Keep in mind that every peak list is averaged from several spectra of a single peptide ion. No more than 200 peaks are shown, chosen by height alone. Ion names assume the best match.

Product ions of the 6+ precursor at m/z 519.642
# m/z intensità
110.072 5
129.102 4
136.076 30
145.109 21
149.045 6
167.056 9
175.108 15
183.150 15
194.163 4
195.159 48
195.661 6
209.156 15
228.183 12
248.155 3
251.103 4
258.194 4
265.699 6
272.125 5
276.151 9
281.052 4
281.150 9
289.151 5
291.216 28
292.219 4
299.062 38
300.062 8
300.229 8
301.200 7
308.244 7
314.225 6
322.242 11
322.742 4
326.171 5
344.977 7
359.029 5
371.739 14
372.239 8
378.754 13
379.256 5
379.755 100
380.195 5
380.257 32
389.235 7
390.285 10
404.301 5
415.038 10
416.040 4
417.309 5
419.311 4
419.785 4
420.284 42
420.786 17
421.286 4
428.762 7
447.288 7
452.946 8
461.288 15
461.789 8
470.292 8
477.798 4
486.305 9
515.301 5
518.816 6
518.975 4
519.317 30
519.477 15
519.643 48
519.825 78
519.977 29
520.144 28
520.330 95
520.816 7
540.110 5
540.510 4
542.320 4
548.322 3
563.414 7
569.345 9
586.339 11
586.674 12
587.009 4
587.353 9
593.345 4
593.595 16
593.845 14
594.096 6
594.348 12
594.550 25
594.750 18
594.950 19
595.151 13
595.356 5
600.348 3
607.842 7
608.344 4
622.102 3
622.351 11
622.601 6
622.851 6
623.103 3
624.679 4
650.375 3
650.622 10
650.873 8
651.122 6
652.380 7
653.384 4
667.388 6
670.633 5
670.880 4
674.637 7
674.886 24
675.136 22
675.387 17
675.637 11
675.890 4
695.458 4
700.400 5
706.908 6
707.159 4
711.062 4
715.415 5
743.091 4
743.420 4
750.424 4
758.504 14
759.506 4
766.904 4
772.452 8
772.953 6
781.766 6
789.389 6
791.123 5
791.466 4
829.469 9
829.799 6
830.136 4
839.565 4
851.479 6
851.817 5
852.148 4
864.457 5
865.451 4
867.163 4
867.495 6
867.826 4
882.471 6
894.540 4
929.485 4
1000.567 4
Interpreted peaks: {"291.216": "y1 +K(+144.10)", "563.414": "y2 +K(+144.10)", "839.565": "y4 +YI", "420.284": "y4++", "477.798": "y5++ +D", "542.320": "y6++ +E", "607.842": "y7++ +M", "772.452": "y9++ +GK(+144.10)", "515.301": "y9+++", "548.322": "y10+++ +V", "586.339": "y11+++ +N", "624.679": "y12+++ +D", "715.415": "y13+++ +K(+144.10)", "791.123": "y15+++ +NI", "829.469": "y16+++ +D", "867.163": "y17+++ +L", "417.309": "b1 +(+144.10)-K(+144.10)", "209.156": "b1++", "314.225": "b3++ +PL", "371.739": "b4++ +D", "428.762": "b5++ +N", "452.946": "b8+++ +IK(+144.10)D", "519.643": "parent^6", "326.171": "internal PLD", "136.076": "immonium Y", "145.109": "tag ion", "292.219": "y1 iso1", "372.239": "b4++ iso1", "420.786": "y4++ iso1", "421.286": "y4++ iso2", "586.674": "y11+++ iso1", "587.009": "y11+++ iso2", "587.353": "y11+++ iso3", "608.344": "y7++ iso1", "772.953": "y9++ iso1", "791.466": "y15+++ iso1", "829.799": "y16+++ iso1", "830.136": "y16+++ iso2", "867.495": "y17+++ iso1", "867.826": "y17+++ iso2"}
Candidate sequences: {"(+144.10)-K(+144.10)PLDNIK(+144.10)DNVGK(+144.10)MEDYIK(+144.10)K(+144.10)": 0.99}
Formula: C123[13C]18H238N32[15N]6O37S | Theoretical neutral mass: 3111.8057 Da | Intensity explained: 25% | From protein: Merozoite surface protein 1 (MSP1, Q8I0U8) | Protein positions: 241-259 | Organism: Plasmodium falciparum | Order not fixed by the main ion series: G11-K12, Y16-I17

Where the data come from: The origin of the sample is Plasmodium falciparum. Fragmentation | HCD.